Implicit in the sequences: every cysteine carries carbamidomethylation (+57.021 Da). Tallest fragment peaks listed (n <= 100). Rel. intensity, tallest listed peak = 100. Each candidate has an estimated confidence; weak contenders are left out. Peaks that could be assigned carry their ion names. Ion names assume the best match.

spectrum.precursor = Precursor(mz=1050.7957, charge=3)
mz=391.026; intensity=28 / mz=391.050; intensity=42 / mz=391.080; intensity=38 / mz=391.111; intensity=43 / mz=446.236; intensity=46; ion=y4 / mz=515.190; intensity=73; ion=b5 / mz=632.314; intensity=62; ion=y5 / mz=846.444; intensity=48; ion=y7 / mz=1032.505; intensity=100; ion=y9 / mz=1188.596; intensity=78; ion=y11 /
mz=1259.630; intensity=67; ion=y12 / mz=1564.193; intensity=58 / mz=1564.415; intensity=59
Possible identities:
1. DPCAAPNEGFCSAGVQTEAGVADLTWVGDR | 60%
2. anything else | 40%
Precursor neutral mass: 3149.365 Da

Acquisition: Organism of origin: Bos taurus. Cells incubated 12 h in RPMI with 20% EV-depleted FCS; EV isolated from supernatant by ultracentrifugation, trypsin-digested; nanoLC-MS/MS on Q Exactive HF with Ultimate 3000; label-free quantification in Progenesis QI, Mascot search. Sample conditions: strain: TBL20 (BL20 infected with Theileria annulata Hissar); material: extracellular vesicles from culture supernatant; treatment: Theileria annulata infection; time: 12 hours conditioning; medium: RPMI with 20% EV-depleted fetal calf serum; extract: ultracentrifugation EV pellet, tryptic digest. The protein sample was treated with trypsin for digestion.